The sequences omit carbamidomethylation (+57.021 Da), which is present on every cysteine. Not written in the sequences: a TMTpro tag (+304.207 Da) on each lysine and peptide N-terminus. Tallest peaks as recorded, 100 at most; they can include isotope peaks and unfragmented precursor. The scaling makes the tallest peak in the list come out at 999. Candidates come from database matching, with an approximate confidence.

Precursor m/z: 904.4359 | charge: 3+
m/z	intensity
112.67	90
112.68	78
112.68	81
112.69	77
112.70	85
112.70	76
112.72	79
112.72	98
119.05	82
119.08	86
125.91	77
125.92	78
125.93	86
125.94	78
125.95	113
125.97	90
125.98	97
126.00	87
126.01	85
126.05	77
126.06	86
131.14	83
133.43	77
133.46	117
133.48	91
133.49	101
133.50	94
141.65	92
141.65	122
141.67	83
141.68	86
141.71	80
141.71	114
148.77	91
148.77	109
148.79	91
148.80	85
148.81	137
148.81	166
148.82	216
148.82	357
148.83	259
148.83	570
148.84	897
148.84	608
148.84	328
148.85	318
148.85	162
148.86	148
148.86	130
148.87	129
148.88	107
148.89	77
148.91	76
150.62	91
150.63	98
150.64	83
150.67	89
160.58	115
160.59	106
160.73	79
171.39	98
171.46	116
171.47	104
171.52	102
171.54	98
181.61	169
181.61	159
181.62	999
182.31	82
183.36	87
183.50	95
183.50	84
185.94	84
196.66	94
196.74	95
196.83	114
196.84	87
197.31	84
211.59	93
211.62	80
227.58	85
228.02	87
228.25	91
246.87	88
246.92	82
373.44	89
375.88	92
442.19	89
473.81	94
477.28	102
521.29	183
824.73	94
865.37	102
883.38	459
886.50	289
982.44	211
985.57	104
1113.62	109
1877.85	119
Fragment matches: y7 at 886.50 | y8 at 985.57 | y9 at 1113.62 | b2 at 521.29 | b5 at 883.38 | b6 at 982.44 | b5-H2O at 865.37 | reporter ion at 131.14
Possible sequences:
1. TDSCDVNDCVQQVVELLQER	0.90
Calculated monoisotopic mass: 2710.2863 Da

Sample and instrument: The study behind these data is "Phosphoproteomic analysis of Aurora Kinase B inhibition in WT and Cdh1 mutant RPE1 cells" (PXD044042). Sample origin: Homo sapiens. The sample: strain: RPE1; material: cells; tmt mix: wild type and Cdh1 mutant, barasertib and untreated. Protease used: trypsin. MS/MS on Orbitrap Eclipse, fragmentation by HCD.